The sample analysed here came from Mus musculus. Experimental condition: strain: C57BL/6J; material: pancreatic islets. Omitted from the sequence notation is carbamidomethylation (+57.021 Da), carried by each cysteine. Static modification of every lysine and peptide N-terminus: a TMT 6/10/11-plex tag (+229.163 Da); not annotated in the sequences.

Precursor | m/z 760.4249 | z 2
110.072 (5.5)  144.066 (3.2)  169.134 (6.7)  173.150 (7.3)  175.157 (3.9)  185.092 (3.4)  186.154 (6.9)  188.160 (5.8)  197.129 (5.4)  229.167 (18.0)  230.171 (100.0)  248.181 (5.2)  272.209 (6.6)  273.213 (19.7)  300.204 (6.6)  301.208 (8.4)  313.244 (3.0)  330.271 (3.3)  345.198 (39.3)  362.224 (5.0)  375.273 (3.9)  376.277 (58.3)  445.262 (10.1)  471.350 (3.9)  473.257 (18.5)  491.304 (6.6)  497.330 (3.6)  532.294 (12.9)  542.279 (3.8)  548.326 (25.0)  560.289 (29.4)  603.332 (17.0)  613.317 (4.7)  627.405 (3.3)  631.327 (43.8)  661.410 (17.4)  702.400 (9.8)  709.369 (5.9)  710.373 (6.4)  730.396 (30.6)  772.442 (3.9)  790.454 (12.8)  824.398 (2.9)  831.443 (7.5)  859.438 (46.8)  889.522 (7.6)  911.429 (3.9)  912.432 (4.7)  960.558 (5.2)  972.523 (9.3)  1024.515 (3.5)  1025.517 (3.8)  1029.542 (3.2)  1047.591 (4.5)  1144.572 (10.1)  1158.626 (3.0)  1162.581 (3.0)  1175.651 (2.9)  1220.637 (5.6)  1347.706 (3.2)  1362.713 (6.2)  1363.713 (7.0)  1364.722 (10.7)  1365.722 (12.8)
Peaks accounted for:
376.277  y1
491.304  y2
548.326  y3
661.410  y4
859.438  b5
972.523  b6
1029.542  b7
1144.572  b8
772.442  y5-NH3
831.443  a5
230.171  whole tag
Rank 1: ECIVQIGDK
Match probability: 70%
Measured neutral mass: 1518.835 Da